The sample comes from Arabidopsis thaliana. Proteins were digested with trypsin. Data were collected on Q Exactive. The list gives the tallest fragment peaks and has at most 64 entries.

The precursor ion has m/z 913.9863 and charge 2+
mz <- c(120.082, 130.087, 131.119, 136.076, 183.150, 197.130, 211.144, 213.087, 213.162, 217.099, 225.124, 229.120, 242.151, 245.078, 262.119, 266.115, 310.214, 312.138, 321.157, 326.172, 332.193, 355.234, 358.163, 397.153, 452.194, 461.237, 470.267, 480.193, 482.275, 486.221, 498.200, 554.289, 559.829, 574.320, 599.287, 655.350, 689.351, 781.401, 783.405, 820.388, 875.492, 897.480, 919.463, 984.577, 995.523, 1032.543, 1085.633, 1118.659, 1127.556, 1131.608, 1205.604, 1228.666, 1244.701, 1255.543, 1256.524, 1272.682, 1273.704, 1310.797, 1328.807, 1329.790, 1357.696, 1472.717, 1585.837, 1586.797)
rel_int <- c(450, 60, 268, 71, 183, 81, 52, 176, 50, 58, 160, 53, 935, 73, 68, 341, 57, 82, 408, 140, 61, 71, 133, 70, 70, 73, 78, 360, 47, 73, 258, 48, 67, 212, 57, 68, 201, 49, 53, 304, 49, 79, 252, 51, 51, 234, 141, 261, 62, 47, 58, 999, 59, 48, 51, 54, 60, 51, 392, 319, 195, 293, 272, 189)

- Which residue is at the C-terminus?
  Lysine (K).

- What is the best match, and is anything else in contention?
  IQLDEPVLVMDLEGQK
Match confidence: 99%

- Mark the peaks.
  y3 332.193 | y4 461.237 | y5 574.320 | y6 689.351 | y7 820.388 | y8 919.463 | y9 1032.543 | y10 1131.608 | y11 1228.666 | y12 1357.696 | y13 1472.717 | y14 1585.837 | b2 242.151 | b3 355.234 | b4 470.267 | y1-NH3 130.087 | b2-NH3 225.124 | internal PV 197.130 | internal VL 213.162 | internal LD 229.120 | internal DE 245.078 | internal PVL 310.214 | internal EPV 326.172 | internal LDE 358.163 | internal QLDE 486.221 | internal PVLVMD 655.350

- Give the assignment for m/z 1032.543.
  The peak at m/z 1032.543 is y9: the last 9 residues (LVMDLEGQK), charge 1+.